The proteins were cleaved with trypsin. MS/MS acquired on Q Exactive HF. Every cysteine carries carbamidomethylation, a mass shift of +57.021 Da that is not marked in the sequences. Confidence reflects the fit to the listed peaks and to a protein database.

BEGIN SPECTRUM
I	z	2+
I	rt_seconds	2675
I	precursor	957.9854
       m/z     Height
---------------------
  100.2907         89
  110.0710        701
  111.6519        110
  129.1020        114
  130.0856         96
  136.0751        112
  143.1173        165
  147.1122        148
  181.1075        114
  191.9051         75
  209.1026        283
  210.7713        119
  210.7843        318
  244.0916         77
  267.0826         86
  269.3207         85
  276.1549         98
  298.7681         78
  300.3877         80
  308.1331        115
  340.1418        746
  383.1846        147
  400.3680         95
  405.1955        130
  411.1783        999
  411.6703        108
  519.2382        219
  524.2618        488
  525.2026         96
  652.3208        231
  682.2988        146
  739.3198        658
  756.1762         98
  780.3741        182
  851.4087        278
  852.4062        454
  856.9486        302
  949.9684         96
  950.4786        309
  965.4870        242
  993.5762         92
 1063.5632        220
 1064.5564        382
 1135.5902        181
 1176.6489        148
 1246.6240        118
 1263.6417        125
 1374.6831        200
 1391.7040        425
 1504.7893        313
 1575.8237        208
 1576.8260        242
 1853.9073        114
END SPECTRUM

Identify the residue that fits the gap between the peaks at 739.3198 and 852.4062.
Subtraction gives 113.0864, which matches the residue mass of leucine or isoleucine (L/I) (113.0841).

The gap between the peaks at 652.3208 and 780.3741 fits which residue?
For a gap of 128.0533, the match is glutamine (Q), with residue mass 128.0586.

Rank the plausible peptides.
{"MAHAIQQAVLLGYNEEK": 0.90}

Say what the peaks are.
110.0710 is H immonium, 129.1020 is y1-H2O, 130.0856 is y1-NH3, 136.0751 is Y immonium, 147.1122 is y1, 181.1075 is AH-CO internal, 209.1026 is AH internal, 244.0916 is NE internal, 276.1549 is y2, 340.1418 is b3, 383.1846 is a4, 405.1955 is y3, 411.1783 is b4, 519.2382 is y4, 524.2618 is b5, 652.3208 is b6, 682.2988 is y5, 739.3198 is y6, 780.3741 is b7, 851.4087 is b8, 852.4062 is y7, 856.9486 is y15++, 950.4786 is b9, 965.4870 is y8, 1063.5632 is b10, 1064.5564 is y9, 1135.5902 is y10, 1176.6489 is b11, 1246.6240 is y11-NH3, 1263.6417 is y11, 1374.6831 is y12-NH3, 1391.7040 is y12, 1504.7893 is y13, 1575.8237 is y14, 1576.8260 is y14 13C

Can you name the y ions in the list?
y1, y2, y3, y4, y5, y6, y7, y8, y9, y10, y11, y12, y13, y14 and y15.